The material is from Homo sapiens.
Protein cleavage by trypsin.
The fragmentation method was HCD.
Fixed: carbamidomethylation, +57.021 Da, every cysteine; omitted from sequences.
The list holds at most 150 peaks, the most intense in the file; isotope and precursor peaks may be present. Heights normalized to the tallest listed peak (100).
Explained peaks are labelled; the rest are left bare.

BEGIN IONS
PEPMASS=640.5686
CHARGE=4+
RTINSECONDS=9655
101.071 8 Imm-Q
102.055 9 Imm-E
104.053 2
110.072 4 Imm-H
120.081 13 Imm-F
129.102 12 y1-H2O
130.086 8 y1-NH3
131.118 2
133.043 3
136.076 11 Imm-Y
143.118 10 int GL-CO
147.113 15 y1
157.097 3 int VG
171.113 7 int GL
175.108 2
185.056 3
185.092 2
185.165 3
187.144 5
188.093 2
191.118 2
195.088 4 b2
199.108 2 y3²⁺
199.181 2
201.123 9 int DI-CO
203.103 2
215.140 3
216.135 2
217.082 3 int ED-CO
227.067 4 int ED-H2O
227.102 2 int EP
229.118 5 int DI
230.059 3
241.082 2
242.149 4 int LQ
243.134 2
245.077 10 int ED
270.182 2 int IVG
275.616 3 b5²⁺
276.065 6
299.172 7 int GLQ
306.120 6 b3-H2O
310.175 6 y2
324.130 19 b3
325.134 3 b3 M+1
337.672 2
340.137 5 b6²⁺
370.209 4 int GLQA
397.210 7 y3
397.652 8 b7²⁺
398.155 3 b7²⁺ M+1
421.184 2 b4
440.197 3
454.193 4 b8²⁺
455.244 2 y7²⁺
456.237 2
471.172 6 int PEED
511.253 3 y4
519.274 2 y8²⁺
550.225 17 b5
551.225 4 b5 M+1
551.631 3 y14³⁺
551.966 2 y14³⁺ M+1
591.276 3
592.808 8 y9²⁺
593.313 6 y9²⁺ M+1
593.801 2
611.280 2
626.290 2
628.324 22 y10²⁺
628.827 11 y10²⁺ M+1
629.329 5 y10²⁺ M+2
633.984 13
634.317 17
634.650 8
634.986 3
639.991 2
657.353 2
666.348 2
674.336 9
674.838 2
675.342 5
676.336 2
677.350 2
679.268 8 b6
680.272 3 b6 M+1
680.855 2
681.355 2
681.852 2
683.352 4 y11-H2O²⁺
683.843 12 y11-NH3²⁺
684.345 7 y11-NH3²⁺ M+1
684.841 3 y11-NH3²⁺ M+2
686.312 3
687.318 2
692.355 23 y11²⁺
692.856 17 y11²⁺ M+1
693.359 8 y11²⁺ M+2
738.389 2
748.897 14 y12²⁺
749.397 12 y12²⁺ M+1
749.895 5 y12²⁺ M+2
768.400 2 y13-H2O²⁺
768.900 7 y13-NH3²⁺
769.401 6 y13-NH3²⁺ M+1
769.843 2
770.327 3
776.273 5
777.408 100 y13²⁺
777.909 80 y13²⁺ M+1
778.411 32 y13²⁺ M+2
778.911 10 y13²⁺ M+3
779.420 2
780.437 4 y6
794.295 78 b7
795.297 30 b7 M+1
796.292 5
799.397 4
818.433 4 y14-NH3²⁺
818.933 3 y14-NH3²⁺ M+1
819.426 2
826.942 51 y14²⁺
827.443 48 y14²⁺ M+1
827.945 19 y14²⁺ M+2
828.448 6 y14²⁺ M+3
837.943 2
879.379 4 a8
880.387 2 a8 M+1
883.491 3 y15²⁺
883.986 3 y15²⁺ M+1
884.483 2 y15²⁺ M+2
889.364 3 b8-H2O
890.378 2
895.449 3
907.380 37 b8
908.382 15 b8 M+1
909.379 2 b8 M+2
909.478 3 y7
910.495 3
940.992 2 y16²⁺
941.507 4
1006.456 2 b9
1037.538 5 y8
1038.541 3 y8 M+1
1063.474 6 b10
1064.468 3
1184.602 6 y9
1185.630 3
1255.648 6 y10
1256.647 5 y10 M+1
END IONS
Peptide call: HGEPEEDIVGLQAFQERLNSYK (prob. 0.99)
Modified residues: none | Molecular formula: C112H171N31O38 | Monoisotopic mass: 2558.2401 Da | Organism: Homo sapiens | Neutral mass: 2558.245 Da